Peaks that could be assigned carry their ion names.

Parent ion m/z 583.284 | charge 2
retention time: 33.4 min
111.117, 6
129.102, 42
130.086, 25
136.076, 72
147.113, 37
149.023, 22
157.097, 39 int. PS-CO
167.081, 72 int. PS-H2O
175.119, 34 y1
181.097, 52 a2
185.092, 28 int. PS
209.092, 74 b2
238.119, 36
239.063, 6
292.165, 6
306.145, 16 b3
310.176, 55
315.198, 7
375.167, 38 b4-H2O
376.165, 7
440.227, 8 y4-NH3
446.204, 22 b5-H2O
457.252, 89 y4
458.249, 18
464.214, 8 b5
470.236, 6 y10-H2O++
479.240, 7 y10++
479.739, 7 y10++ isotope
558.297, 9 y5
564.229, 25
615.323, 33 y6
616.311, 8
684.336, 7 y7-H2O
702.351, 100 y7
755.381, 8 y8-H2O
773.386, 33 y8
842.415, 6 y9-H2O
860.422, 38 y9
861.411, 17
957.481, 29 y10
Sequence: [Gln->pyro-Glu]-QPPSASGTPGQR, 99%
Modified residues: cyclisation to pyroglutamate on the N-terminus; Monoisotopic mass: 1164.5523 Da; Matched intensity: 66%; Cleavages seen: 8 of 11; Precursor neutral mass: 1164.553 Da

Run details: The biological source of the sample is Homo sapiens. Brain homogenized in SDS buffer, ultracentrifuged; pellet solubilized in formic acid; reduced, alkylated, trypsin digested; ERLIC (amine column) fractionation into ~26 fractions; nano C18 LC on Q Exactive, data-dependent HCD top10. The sample: run type: fraction series; material: post-mortem brain tissue; clinical group: dementia; fraction: ERLIC fraction 10. Which fragmentation method? HCD.